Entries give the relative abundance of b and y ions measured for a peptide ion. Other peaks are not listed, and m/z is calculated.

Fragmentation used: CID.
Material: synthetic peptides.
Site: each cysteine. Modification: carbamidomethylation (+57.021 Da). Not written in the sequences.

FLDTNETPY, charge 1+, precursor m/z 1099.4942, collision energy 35
821.368 ... 100.00 (b7)
720.320 ... 16.00 (b6)
918.420 ... 10.00 (b8)
477.234 ... 4.00 (b4)
591.277 ... 4.00 (b5)
724.315 ... 3.00 (y6)
376.187 ... 2.00 (b3)
380.182 ... 1.00 (y3)

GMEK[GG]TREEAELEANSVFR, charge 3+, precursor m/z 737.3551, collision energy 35
694.827 ... 100.00 (b11++)
759.349 ... 85.01 (b12++)
693.368 ... 75.00 (y6)
822.410 ... 73.00 (y7)
638.285 ... 64.01 (b10++)
935.495 ... 50.00 (y8)
622.331 ... 45.00 (y5)
794.867 ... 33.01 (b13++)
508.288 ... 18.01 (y4)
825.908 ... 18.01 (y14++)
1018.473 ... 18.01 (b17++)
851.889 ... 17.00 (b14++)
895.405 ... 16.00 (b15++)
573.764 ... 15.00 (b9++)
322.187 ... 13.00 (y2)
944.939 ... 12.00 (b16++)
946.441 ... 11.00 (b7)
1064.537 ... 11.00 (y9)
560.250 ... 10.00 (b4)
1011.498 ... 10.00 (y16++)
421.256 ... 9.00 (y3)
817.398 ... 9.00 (b6)
538.245 ... 7.00 (b8++)
775.384 ... 7.00 (y13++)
468.251 ... 6.00 (y8++)
632.812 ... 6.00 (y11++)
1075.484 ... 6.00 (b8)
661.297 ... 5.00 (b5)
1135.574 ... 5.00 (y10)
1275.563 ... 5.00 (b10)
1146.521 ... 4.00 (b9)
318.112 ... 3.00 (b3)
409.203 ... 3.00 (b6++)
473.724 ... 3.00 (b7++)
697.333 ... 3.00 (y12++)
1077.018 ... 3.00 (y17++)
411.709 ... 1.00 (y7++)
532.772 ... 1.00 (y9++)
568.291 ... 1.00 (y10++)

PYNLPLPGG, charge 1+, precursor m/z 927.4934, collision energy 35
698.387 ... 100.00 (b6)
852.461 ... 38.99 (b8)
440.250 ... 32.01 (y5)
488.250 ... 23.00 (b4)
585.303 ... 16.00 (b5)
795.440 ... 15.00 (b7)
375.166 ... 12.00 (b3)
667.377 ... 9.00 (y7)
553.334 ... 8.00 (y6)
830.441 ... 3.00 (y8)

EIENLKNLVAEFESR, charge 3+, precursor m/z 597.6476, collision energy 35
738.342 ... 100.00 (y6)
538.262 ... 48.00 (y4)
667.305 ... 36.01 (y5)
527.301 ... 20.00 (b9++)
369.674 ... 17.00 (y6++)
562.819 ... 17.00 (b10++)
391.194 ... 16.00 (y3)
627.340 ... 15.00 (b11++)
774.904 ... 13.00 (y13++)
477.766 ... 9.00 (b8++)
700.875 ... 9.00 (b12++)
262.151 ... 8.00 (y2)
954.525 ... 8.00 (b8)
765.396 ... 7.00 (b13++)
837.410 ... 7.00 (y7)
1053.594 ... 6.00 (b9)
419.209 ... 4.00 (y7++)
808.912 ... 3.00 (b14++)
243.134 ... 2.00 (b2)
334.156 ... 2.00 (y5++)
532.772 ... 2.00 (y9++)
653.362 ... 2.00 (y11++)
710.383 ... 2.00 (y12++)
841.441 ... 2.00 (b7)
727.398 ... 1.00 (b6)
1124.631 ... 1.00 (b10)

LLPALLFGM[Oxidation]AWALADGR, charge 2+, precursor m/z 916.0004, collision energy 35
802.916 ... 100.00 (y15++)
1063.499 ... 32.01 (y10)
1210.567 ... 26.00 (y11)
602.326 ... 23.00 (y6)
768.502 ... 17.00 (b7)
1229.675 ... 16.00 (b11)
531.289 ... 15.00 (y5)
621.433 ... 14.00 (b6)
788.405 ... 14.00 (y7)
1300.712 ... 14.00 (b12)
1323.651 ... 13.00 (y12)
1413.796 ... 13.00 (b13)
418.204 ... 11.00 (y4)
859.442 ... 11.00 (y8)
1043.596 ... 11.00 (b10)
508.349 ... 9.00 (b5)
1484.833 ... 8.00 (b14)
1006.477 ... 7.00 (y9)
347.167 ... 6.00 (y3)
825.523 ... 5.00 (b8)
972.559 ... 5.00 (b9)
395.265 ... 4.00 (b4)
532.253 ... 3.00 (y10++)
1436.735 ... 3.00 (y13)
1599.860 ... 3.00 (b15)
718.871 ... 1.00 (y13++)
1604.825 ... 1.00 (y15)

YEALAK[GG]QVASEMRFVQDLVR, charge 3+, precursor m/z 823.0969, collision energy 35
725.877 ... 100.00 (y12++)
1088.573 ... 64.99 (b9)
1052.570 ... 45.00 (y17++)
996.028 ... 40.99 (y16++)
839.441 ... 33.01 (y14++)
960.510 ... 27.00 (y15++)
1088.089 ... 20.00 (y18++)
582.321 ... 17.00 (y9++)
364.150 ... 14.00 (b3)
690.359 ... 14.00 (y11++)
293.113 ... 11.00 (b2)
775.411 ... 11.00 (y13++)
387.271 ... 9.00 (y3)
790.409 ... 7.00 (b6)
796.398 ... 5.00 (b13++)
1041.010 ... 5.00 (b17++)
646.843 ... 4.00 (y10++)
1017.536 ... 4.00 (b8)
365.216 ... 3.00 (y6++)
516.801 ... 3.00 (y8++)
630.357 ... 3.00 (y5)
869.933 ... 3.00 (b14++)
918.468 ... 3.00 (b7)
919.467 ... 3.00 (b15++)
477.234 ... 2.00 (b4)
548.271 ... 2.00 (b5)
729.425 ... 2.00 (y6)
876.494 ... 2.00 (y7)
983.496 ... 2.00 (b16++)
502.298 ... 1.00 (y4)
1032.595 ... 1.00 (y8)
1304.648 ... 1.00 (b11)

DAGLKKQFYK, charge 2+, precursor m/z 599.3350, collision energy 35
541.821 ... 100.00 (y9++)
506.303 ... 31.01 (y8++)
713.398 ... 22.00 (y5)
841.493 ... 20.00 (y6)
1051.557 ... 20.00 (b9)
244.093 ... 17.00 (b3)
371.216 ... 16.00 (b7++)
477.792 ... 13.00 (y7++)
526.282 ... 10.00 (b9++)
585.303 ... 10.00 (y4)
310.176 ... 9.00 (y2)
457.245 ... 9.00 (y3)
888.494 ... 9.00 (b8)
357.177 ... 8.00 (b4)
741.425 ... 8.00 (b7)
421.250 ... 6.00 (y6++)
613.367 ... 5.00 (b6)
187.071 ... 4.00 (b2)
444.751 ... 3.00 (b8++)
485.272 ... 3.00 (b5)
954.577 ... 3.00 (y7)
1011.599 ... 2.00 (y8)
243.140 ... 1.00 (b5++)